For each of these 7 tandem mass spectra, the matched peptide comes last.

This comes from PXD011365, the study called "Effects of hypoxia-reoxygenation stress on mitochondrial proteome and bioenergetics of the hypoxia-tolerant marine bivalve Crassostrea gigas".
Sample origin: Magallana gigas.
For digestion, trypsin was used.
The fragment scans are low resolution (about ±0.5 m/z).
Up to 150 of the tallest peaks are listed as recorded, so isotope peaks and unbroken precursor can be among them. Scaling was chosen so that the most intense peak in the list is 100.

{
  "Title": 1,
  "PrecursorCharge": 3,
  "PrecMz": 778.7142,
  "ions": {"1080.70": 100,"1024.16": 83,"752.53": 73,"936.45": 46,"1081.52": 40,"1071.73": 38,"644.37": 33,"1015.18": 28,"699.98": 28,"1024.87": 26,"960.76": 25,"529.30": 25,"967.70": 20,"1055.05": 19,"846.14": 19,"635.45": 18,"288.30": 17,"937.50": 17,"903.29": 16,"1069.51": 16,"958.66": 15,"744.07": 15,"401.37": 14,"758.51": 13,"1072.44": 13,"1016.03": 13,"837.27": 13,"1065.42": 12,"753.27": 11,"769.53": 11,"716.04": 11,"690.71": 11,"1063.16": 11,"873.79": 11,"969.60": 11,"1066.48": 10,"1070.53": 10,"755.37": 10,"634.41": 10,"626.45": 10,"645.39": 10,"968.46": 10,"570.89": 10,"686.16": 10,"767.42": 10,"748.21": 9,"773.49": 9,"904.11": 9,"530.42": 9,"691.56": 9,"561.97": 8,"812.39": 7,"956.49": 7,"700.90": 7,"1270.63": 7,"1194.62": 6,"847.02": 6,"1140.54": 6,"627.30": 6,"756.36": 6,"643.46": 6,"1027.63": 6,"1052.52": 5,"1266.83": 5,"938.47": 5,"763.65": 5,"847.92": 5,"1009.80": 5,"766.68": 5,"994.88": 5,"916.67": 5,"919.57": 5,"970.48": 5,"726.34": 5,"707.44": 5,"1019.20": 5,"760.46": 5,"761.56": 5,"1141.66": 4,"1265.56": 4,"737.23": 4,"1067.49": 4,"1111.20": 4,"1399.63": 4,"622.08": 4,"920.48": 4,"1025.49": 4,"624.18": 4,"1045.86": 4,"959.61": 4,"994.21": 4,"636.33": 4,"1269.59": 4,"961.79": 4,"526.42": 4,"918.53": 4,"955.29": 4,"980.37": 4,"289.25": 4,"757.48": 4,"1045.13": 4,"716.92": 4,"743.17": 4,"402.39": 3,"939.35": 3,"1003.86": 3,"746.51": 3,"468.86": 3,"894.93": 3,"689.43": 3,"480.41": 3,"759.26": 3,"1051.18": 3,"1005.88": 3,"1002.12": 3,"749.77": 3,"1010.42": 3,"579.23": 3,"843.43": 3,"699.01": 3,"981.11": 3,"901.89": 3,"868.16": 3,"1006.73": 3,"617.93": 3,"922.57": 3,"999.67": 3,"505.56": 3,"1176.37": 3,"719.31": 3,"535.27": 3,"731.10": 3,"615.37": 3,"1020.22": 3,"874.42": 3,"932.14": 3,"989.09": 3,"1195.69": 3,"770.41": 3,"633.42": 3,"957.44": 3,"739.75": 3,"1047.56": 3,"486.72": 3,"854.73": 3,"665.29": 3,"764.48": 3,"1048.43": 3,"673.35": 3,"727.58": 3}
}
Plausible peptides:
#1 LLTHTC[+57.0215]ETIAEEYEDQIIR	secure
Mods: carbamidomethylation on C6; Chemical formula: C100H160N26O36S; Monoisotopic mass: 2333.1209 Da
Assigned peaks: 288.30 [y2], 401.37 [y3], 529.30 [y4], 644.37 [y5], 773.49 [y6], 936.45 [y7], 1065.42 [y8], 1194.62 [y9], 1265.56 [y10], 726.34 [b6], 956.49 [b8], 1069.51 [b9], 1140.54 [b10], 570.89 [b10^2], 1269.59 [b11], 635.45 [b11^2], 699.98 [b12^2], 846.14 [b14^2], 903.29 [b15^2], 967.70 [b16^2], 1024.16 [b17^2], 1080.70 [b18^2], 755.37 [y6-H2O], 561.97 [b10-H2O^2], 958.66 [b16-H2O^2], 1015.18 [b17-H2O^2], 1071.73 [b18-H2O^2], 402.39 [y3 M+1], 530.42 [y4 M+1], 645.39 [y5 M+1], 937.50 [y7 M+1], 957.44 [b8 M+1], 1066.48 [y8 M+1], 1070.53 [b9 M+1], 1141.66 [b10 M+1], 1195.69 [y9 M+1]

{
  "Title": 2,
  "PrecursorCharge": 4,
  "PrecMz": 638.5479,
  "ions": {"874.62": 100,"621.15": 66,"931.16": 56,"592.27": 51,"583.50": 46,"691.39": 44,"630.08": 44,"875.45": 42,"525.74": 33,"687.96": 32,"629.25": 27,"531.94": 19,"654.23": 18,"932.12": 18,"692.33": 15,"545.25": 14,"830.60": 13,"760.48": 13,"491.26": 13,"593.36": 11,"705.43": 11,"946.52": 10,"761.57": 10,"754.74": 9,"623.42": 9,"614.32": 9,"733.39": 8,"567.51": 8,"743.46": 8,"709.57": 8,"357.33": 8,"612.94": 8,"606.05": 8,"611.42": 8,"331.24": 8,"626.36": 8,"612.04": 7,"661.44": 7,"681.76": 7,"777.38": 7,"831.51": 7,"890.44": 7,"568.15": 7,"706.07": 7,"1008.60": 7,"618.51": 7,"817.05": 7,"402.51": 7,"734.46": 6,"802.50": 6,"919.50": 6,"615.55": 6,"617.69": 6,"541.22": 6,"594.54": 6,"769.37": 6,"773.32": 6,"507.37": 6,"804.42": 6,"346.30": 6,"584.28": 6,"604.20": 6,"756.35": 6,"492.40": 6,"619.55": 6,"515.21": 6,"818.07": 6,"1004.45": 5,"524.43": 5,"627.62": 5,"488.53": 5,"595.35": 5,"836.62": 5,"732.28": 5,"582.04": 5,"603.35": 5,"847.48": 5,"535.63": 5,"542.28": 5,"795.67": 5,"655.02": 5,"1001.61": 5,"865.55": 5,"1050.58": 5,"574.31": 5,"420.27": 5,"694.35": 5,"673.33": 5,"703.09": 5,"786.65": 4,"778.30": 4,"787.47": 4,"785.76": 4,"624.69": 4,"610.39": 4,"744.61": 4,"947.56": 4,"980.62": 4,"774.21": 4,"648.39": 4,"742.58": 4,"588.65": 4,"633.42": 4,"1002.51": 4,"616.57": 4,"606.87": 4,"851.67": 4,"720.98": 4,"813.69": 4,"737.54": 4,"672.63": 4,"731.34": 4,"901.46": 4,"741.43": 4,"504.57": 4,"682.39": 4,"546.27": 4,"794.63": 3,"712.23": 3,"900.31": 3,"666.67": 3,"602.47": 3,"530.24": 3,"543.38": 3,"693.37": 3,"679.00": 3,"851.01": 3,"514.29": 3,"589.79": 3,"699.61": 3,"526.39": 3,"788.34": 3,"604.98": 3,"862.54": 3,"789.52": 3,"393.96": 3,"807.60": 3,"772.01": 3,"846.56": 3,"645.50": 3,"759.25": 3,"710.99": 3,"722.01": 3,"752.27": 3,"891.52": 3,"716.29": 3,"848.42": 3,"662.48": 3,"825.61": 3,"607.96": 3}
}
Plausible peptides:
#1 HIC[+57.0215]EHYHMQAPDLDIVTAEGSK	secure
Mods: carbamidomethylation on C3; Chemical formula: C109H167N31O36S2; Monoisotopic mass: 2550.1631 Da
Assigned peaks: 420.27 [y4], 491.26 [y5], 592.27 [y6], 691.39 [y7], 804.42 [y8], 919.50 [y9], 760.48 [b12^2], 545.25 [b13^3], 874.62 [b14^2], 583.50 [b14^3], 931.16 [b15^2], 621.15 [b15^3], 687.96 [b17^3], 754.74 [b19^3], 654.23 [b16^3 or b10^2], 492.40 [y5 M+1], 593.36 [y6 M+1], 692.33 [y7 M+1]

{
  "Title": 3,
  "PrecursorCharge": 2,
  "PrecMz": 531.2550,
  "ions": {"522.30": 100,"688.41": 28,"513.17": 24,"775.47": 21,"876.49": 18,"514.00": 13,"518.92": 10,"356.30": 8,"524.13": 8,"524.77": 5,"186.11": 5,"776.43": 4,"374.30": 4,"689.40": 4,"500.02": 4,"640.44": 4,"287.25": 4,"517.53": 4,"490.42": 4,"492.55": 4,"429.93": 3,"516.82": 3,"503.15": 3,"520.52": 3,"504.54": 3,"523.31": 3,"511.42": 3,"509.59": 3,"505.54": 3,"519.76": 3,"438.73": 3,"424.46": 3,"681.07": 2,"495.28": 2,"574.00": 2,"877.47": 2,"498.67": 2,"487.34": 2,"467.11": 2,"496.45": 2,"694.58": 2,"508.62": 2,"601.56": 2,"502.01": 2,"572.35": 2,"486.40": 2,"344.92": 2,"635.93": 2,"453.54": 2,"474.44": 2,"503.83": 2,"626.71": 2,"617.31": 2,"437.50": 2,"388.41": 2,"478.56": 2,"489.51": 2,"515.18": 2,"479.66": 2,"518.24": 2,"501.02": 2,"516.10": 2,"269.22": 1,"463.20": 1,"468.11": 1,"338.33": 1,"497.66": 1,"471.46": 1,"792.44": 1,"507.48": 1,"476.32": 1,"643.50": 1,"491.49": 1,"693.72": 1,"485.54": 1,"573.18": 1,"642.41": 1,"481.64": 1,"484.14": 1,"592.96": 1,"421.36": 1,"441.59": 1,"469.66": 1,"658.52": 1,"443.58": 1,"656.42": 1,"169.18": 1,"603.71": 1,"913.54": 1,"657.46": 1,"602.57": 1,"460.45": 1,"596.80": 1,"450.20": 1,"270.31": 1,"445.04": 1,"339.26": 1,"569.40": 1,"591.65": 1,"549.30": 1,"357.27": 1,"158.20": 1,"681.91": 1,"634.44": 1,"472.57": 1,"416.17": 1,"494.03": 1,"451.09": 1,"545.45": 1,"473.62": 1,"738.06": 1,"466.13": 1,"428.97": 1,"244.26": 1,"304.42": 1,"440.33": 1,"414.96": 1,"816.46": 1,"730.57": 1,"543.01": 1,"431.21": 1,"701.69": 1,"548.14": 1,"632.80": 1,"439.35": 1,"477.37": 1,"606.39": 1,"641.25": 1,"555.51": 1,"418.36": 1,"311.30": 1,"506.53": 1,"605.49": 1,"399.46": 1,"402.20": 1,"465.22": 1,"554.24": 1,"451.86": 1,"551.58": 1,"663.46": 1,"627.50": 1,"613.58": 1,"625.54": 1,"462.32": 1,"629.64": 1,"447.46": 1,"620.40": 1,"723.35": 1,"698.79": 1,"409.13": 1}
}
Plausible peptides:
#1 NATSPTPMSR	secure
Mods: none; Chemical formula: C42H72N14O16S; Monoisotopic mass: 1060.4971 Da
Assigned peaks: 490.42 [y4], 688.41 [y6], 775.47 [y7], 876.49 [y8], 186.11 [b2], 287.25 [b3], 374.30 [b4], 572.35 [b6], 356.30 [b4-H2O], 522.30 [precursor-H2O^2], 491.49 [y4 M+1], 689.40 [y6 M+1], 776.43 [y7 M+1], 877.47 [y8 M+1]

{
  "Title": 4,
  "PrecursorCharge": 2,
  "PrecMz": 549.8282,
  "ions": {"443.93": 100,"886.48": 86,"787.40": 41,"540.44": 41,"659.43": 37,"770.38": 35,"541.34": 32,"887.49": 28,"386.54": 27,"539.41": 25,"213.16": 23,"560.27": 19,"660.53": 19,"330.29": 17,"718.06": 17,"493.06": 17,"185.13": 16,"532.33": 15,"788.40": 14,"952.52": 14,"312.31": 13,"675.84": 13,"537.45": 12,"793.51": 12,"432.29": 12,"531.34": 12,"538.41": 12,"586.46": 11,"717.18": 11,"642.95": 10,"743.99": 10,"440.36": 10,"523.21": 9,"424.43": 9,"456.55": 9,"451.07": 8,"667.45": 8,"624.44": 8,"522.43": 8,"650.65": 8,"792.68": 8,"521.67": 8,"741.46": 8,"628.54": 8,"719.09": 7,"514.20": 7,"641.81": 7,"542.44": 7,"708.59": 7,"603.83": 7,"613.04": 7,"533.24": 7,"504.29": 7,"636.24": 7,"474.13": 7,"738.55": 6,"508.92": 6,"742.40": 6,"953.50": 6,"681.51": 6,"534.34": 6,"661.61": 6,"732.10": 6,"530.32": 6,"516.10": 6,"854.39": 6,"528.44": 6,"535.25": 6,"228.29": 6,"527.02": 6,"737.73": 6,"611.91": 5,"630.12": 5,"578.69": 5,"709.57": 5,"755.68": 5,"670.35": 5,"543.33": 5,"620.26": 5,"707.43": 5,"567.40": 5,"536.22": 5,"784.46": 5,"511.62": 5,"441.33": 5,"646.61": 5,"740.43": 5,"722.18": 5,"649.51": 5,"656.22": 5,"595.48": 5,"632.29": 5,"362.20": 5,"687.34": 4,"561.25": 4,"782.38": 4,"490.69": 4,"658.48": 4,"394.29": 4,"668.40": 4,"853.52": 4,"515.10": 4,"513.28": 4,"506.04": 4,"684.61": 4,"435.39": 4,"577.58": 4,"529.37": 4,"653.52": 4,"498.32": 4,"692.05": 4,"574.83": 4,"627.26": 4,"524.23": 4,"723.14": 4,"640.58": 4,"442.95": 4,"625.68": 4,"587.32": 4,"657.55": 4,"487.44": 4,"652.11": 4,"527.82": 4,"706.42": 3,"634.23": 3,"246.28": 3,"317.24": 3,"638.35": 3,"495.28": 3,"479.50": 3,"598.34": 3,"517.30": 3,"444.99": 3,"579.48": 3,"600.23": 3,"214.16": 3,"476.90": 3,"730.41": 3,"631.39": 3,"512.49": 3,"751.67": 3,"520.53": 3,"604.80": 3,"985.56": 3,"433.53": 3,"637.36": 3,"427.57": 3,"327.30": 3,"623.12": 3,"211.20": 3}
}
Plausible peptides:
#1 LVVQVQDAVK	secure
Mods: none; Chemical formula: C49H87N13O15; Monoisotopic mass: 1097.6445 Da
Assigned peaks: 246.28 [y2], 317.24 [y3], 432.29 [y4], 560.27 [y5], 659.43 [y6], 330.29 [y6^2], 787.40 [y7], 886.48 [y8], 443.93 [y8^2], 985.56 [y9], 213.16 [b2], 312.31 [b3], 440.36 [b4], 539.41 [b5], 667.45 [b6], 782.38 [b7], 853.52 [b8], 952.52 [b9], 770.38 [y7-NH3], 522.43 [b5-NH3], 185.13 [a2], 540.44 [precursor-H2O^2], 561.25 [y5 M+1], 660.53 [y6 M+1], 668.40 [b6 M+1], 788.40 [y7 M+1], 887.49 [y8 M+1], 953.50 [b9 M+1]

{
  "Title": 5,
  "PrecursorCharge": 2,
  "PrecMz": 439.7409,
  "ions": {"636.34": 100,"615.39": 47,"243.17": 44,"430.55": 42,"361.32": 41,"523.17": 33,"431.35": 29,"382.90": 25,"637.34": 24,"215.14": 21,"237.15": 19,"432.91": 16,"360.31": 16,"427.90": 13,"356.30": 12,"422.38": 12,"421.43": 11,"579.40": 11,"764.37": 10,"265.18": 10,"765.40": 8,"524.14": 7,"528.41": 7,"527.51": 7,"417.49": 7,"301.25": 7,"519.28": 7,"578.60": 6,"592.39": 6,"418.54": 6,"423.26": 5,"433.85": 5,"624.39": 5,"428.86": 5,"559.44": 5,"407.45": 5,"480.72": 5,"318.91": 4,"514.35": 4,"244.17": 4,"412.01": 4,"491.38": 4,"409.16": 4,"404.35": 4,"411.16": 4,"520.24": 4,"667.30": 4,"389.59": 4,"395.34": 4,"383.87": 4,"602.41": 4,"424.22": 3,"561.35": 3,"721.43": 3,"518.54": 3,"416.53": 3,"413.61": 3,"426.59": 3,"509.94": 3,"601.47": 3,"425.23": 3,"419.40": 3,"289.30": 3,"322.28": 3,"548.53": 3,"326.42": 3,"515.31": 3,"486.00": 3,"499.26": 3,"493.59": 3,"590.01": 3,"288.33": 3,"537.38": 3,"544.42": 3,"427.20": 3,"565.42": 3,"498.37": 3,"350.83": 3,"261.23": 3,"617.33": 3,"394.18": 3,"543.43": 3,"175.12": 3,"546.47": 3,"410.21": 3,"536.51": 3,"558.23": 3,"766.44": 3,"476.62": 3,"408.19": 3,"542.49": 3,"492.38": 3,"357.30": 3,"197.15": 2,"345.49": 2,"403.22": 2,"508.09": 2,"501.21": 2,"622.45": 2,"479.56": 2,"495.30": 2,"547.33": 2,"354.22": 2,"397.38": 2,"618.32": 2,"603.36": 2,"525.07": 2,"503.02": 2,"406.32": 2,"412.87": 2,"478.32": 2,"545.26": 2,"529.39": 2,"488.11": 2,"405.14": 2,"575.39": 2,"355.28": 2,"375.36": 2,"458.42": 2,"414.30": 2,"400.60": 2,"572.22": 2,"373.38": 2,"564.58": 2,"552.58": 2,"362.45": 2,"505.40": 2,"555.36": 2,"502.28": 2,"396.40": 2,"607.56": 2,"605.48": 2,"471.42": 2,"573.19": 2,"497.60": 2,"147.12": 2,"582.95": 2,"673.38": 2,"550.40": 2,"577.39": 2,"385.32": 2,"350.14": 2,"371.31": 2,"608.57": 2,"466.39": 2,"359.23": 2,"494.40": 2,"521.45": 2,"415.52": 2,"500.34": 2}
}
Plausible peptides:
#1 LELYANR	secure
Mods: none; Chemical formula: C39H63N11O12; Monoisotopic mass: 877.4658 Da
Assigned peaks: 175.12 [y1], 360.31 [y3], 523.17 [y4], 636.34 [y5], 765.40 [y6], 243.17 [b2], 356.30 [b3], 519.28 [b4], 215.14 [a2], 430.55 [precursor-H2O^2], 357.30 [b3 M+1], 524.14 [y4 M+1], 637.34 [y5 M+1], 766.44 [y6 M+1]

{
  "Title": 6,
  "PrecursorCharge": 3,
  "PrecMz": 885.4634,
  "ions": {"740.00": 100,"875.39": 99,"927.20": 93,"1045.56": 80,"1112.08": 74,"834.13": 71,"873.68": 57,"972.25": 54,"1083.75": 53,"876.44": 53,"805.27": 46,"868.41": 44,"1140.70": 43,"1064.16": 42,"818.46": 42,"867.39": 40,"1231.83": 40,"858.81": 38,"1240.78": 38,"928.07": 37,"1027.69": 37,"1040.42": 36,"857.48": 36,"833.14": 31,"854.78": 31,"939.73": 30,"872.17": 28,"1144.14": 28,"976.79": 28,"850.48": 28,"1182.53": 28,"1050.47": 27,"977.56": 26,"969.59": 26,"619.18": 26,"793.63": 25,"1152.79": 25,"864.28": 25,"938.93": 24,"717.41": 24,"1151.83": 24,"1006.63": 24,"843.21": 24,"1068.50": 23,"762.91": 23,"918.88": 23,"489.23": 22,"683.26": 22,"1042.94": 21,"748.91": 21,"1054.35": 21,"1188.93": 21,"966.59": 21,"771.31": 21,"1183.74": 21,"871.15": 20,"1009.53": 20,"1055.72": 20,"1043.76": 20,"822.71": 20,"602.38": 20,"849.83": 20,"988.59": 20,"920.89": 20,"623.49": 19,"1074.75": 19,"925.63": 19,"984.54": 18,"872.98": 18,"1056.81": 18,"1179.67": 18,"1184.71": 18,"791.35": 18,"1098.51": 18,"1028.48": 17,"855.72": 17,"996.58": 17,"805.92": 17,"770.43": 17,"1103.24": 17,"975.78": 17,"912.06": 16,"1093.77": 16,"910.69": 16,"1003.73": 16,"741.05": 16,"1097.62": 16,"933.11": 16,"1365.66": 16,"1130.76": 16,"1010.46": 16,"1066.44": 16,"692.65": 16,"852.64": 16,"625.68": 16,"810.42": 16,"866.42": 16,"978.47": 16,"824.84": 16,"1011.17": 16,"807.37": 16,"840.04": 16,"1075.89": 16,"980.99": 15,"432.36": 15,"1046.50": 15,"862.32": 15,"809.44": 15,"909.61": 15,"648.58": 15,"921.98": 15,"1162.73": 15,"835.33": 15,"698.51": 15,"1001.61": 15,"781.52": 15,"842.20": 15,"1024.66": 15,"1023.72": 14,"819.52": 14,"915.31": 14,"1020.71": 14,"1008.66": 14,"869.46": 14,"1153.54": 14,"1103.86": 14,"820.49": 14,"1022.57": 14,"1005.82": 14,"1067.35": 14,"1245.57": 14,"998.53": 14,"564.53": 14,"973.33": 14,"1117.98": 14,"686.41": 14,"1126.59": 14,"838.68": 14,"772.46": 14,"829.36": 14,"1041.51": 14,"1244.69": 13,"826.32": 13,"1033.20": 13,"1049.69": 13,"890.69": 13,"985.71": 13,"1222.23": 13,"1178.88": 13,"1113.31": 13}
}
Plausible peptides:
#1 GPGGSSGGEGALIAAGGSILGIGTDIGGSIR	probable
Mods: none; Chemical formula: C111H188N34O41; Monoisotopic mass: 2653.3671 Da
Assigned peaks: 489.23 [y5], 602.38 [y6], 717.41 [y7], 818.46 [y8], 875.39 [y9], 1045.56 [y11], 1049.69 [y23^2], 1222.23 [y28^2], 1040.42 [b13], 1182.53 [b15], 748.91 [b19^2], 805.27 [b20^2], 834.13 [b21^2], 918.88 [b23^2], 969.59 [b24^2], 1083.75 [b26^2], 1112.08 [b27^2], 1140.70 [b28^2], 1240.78 [b30^2], 740.00 [b19-H2O^2], 819.52 [y8 M+1], 876.44 [y9 M+1], 1041.51 [b13 M+1], 1046.50 [y11 M+1]

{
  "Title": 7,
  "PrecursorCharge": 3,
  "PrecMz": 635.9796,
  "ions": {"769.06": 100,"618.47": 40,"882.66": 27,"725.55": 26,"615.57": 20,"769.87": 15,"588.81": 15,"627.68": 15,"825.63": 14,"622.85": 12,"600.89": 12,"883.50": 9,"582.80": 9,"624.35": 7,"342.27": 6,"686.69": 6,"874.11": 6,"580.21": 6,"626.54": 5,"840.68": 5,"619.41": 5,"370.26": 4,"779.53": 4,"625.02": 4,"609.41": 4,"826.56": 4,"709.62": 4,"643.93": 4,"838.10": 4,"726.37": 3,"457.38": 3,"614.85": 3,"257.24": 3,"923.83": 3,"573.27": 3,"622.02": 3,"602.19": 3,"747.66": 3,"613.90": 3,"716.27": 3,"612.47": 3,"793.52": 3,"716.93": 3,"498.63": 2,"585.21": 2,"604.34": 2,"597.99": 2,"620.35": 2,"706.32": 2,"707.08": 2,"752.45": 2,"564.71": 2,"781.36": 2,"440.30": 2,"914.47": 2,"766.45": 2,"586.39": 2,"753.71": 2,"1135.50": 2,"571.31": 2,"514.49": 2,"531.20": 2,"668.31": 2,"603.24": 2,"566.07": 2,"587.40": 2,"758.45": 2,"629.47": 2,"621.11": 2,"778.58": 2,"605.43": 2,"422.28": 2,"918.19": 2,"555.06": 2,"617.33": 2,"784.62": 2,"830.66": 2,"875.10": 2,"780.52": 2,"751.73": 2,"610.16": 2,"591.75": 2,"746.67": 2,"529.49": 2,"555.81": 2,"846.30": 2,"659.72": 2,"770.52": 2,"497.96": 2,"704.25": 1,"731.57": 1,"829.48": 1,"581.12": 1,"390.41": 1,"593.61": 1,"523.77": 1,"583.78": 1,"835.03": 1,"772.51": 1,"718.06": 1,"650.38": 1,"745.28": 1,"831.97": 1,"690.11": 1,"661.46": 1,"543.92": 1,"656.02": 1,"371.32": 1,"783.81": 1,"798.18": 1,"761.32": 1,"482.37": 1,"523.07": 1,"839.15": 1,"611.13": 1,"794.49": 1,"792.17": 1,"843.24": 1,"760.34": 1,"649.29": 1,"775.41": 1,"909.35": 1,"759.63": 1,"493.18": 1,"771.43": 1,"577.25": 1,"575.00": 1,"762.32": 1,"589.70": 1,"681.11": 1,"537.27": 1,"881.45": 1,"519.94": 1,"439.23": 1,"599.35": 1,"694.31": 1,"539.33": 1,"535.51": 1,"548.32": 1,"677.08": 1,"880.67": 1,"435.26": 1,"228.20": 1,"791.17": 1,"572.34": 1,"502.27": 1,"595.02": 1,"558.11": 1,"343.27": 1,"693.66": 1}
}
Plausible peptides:
#1 AANISYGSDITFEDFKK	secure
Mods: none; Chemical formula: C86H128N20O29; Monoisotopic mass: 1904.9156 Da
Assigned peaks: 914.47 [y7], 514.49 [y8^2], 615.57 [y10^2], 643.93 [y11^2], 725.55 [y12^2], 769.06 [y13^2], 825.63 [y14^2], 882.66 [y15^2], 588.81 [y15^3], 370.26 [b4], 457.38 [b5], 582.80 [y15-H2O^3], 371.32 [b4 M+1]